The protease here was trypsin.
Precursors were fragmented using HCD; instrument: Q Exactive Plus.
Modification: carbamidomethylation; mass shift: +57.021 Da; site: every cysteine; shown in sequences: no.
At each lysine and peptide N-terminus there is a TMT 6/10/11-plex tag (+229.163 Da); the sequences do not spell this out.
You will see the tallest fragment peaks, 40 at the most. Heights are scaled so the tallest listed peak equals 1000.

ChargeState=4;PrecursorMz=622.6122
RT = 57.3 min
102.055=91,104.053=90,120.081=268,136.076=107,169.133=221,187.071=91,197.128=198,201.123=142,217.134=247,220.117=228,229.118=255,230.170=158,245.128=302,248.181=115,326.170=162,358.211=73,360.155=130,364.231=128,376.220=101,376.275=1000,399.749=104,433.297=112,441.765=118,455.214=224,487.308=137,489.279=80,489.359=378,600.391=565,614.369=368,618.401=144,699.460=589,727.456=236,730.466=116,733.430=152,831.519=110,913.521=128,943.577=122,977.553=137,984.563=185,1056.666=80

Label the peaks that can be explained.
y1: 376.275
y2: 489.359
y3: 618.401
y4: 733.430
y6: 977.553
y6^2+: 489.279
b3: 487.308
b4: 600.391
b5: 699.460
b7: 943.577
b8: 1056.666
y4-H2O^2+: 358.211
internal VP-CO: 169.133
internal VP: 197.128
internal SL: 201.123
internal PF-CO: 217.134
internal VE: 229.118
internal PF: 245.128
internal PVE: 326.170
internal PFD: 360.155
internal PVEE: 455.214
imm E: 102.055
imm F: 120.081
tag ion: 230.170

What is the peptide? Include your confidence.
GSLLVPFIPVEEPFDEIK (prob. 0.99)

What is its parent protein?
Dissimilatory-type sulfite reductase subunit alpha (dsrA, A0A6P1ZMT0), residues 342 to 359.

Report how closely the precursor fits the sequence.
Computed m/z 622.6092, giving +4.8 ppm error.